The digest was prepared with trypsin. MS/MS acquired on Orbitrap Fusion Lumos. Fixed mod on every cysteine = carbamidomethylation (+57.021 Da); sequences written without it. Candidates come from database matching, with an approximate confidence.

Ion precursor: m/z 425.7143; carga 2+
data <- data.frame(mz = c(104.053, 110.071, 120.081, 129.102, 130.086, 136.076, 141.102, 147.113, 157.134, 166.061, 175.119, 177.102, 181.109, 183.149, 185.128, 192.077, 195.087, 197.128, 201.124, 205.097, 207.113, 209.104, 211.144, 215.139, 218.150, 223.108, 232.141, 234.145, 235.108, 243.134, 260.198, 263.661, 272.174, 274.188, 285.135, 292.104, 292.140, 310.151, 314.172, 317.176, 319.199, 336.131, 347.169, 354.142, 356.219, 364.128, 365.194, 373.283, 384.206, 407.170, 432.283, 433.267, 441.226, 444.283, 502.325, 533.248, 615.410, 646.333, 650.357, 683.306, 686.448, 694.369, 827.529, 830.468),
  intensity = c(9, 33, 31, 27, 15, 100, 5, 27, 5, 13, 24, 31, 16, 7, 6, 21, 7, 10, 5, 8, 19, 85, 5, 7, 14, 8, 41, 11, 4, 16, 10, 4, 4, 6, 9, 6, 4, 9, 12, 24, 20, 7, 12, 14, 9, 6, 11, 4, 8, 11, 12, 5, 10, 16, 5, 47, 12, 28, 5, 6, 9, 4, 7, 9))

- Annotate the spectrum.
  y4 533.25, y2 232.14, a2 177.10, F immonium 120.08, y5 646.33, y1 175.12, y3 347.17, b2 205.10

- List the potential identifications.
  GFIWDGR (prob. 95%)
Probable second peptide in the scan: VFHGLASMITAK, charge 3, m/z 425.57; its peaks: y1 147.11, y2 218.15, y3 319.20, b3 384.21, y4 432.28, b4 441.23, y6 650.36